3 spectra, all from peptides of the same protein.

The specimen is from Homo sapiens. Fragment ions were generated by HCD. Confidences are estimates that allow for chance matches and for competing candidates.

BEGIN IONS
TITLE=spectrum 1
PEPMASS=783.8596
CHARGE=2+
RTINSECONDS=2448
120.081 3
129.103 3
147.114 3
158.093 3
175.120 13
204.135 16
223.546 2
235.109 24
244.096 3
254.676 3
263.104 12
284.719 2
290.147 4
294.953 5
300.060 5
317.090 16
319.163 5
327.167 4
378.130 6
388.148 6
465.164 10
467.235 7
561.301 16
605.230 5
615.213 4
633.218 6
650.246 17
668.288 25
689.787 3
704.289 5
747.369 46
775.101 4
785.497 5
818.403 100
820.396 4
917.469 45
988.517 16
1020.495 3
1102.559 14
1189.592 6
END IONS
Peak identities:
ion	m/z
y1	175.120
y2	290.147
y5	561.301
y7	747.369
y8	818.403
y9	917.469
y10	988.517
y11	1102.559
y12	1189.592
b2	263.104
b3	378.130
b4	465.164
b6	650.246
y1-NH3	158.093
b6-NH3	633.218
a2	235.109
internal DSNA	388.148
imm. F	120.081
Best candidate: DFDSNAVAGESALDR [high]

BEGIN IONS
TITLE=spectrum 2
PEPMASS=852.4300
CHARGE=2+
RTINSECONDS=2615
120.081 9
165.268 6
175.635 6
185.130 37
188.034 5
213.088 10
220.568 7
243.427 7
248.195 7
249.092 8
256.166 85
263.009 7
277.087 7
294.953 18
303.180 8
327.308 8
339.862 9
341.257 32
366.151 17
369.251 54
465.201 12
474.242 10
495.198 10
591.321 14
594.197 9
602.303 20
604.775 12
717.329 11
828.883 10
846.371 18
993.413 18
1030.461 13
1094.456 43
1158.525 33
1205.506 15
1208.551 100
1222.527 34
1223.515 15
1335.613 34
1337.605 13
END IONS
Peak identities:
ion	m/z
y2	303.180
y4	474.242
y5	602.303
y6	717.329
y7	846.371
y8	993.413
y9	1094.456
y10	1222.527
y11	1335.613
b2	185.130
b3	256.166
b4	369.251
y9-CH4SO	1030.461
y10-CH4SO	1158.525
y10-NH3	1205.506
a4	341.257
internal TM(+15.99)	249.092
internal M(+15.99)E	277.087
Best candidate: IAALLQTM(+15.99)EDQGNQR [high]

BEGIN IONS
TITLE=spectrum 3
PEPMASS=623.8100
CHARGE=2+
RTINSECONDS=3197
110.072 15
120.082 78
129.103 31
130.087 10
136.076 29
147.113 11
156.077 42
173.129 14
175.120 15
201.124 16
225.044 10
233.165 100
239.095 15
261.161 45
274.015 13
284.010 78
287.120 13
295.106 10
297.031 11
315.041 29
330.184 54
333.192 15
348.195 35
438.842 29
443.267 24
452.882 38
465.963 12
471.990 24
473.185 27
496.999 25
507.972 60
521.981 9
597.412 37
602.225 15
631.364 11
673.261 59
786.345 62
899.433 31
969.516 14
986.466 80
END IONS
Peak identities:
ion	m/z
y1	156.077
y2	287.120
y4	473.185
y5	602.225
y6	673.261
y7	786.345
y8	899.433
y9	986.466
b2	261.161
b3	348.195
b3-H2O	330.184
b4-H2O	443.267
a2	233.165
internal SI-CO	173.129
internal SI	201.124
imm. H	110.072
imm. F	120.082
Best candidate: IFSIIAEGEMH [fairly high]

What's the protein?
Importin-5 (IPO5, O00410).

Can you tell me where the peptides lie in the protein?
DFDSNAVAGESALDR (331-345), IAALLQTMEDQGNQR (443-457), IFSIIAEGEMH (1038-1048).

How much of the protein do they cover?
The peptides cover 41 of the 1097 residues, i.e. 4%.